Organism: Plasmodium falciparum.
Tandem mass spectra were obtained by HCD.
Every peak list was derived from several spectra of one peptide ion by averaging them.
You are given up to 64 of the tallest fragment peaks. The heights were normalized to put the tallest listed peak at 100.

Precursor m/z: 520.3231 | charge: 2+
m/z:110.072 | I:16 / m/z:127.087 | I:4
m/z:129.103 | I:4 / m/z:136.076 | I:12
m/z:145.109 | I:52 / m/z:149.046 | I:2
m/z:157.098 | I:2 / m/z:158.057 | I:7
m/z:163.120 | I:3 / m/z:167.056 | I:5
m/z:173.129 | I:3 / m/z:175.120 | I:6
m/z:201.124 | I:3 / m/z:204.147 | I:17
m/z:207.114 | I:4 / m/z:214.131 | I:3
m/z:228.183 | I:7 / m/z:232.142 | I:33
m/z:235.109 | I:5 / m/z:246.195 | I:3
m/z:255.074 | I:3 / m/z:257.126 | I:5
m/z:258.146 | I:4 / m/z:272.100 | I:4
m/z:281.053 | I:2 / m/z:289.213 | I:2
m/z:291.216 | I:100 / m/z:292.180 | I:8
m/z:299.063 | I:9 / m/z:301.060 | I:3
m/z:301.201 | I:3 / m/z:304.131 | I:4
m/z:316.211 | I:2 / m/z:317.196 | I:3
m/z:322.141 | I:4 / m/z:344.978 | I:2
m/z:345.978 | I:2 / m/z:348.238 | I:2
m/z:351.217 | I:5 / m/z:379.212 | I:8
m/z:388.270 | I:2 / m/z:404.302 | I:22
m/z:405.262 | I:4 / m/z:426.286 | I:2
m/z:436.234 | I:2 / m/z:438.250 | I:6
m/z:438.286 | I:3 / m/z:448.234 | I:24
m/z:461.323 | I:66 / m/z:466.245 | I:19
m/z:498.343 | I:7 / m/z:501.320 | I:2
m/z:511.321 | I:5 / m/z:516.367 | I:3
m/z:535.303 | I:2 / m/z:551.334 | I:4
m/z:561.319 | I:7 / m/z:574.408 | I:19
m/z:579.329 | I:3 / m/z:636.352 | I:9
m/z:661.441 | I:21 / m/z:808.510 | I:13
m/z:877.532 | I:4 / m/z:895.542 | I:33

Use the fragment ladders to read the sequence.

Precursor (2+) at m/z 520.3231: neutral mass 1038.632 Da.

y series (read from the C-terminus; start 19.018, water plus a proton):
y1 291.216: +272.198 = K(+144.10)
y2 404.302: +113.086 = L/I
y3 461.323: +57.021 = G
y4 574.408: +113.085 = L/I
y5 661.441: +87.033 = S
y6 808.510: +147.069 = F
Delta (MH+ - last y): 231.13 = S with the terminal +144.10

Reading from the N-terminal end, the b series starts at a proton (1.007):
b1 232.142: +231.135 = S with the terminal +144.10
b2 379.212: +147.070 = F
b3 466.245: +87.033 = S
b4 579.329: +113.084 = L/I
b5 636.352: +57.023 = G
From the final b ion to the whole peptide (MH+ minus water): 385.28 = a gap consistent with K(+144.10) + L/I

The matching sequence is (+144.10)-SFSIGLK(+144.10), which has a calculated mass of 1038.632 Da. The steps do not tell L from I, so the letters chosen there are not shown by the ladders.

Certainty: confident
Peak identities: 145.109 = intact tag, 173.129 = internal SI-CO, 201.124 = internal SI, 204.147 = a1, 207.114 = internal FS-CO, 232.142 = b1, 235.109 = internal FS, 258.146 = internal SIG, 291.216 = y1, 351.217 = a2, 379.212 = b2, 404.302 = y2, 438.250 = a3, 448.234 = b3-H2O, 461.323 = y3, 466.245 = b3, 511.321 = precursor-H2O²⁺, 551.334 = a4, 561.319 = b4-H2O, 574.408 = y4, 579.329 = b4, 636.352 = b5, 661.441 = y5, 808.510 = y6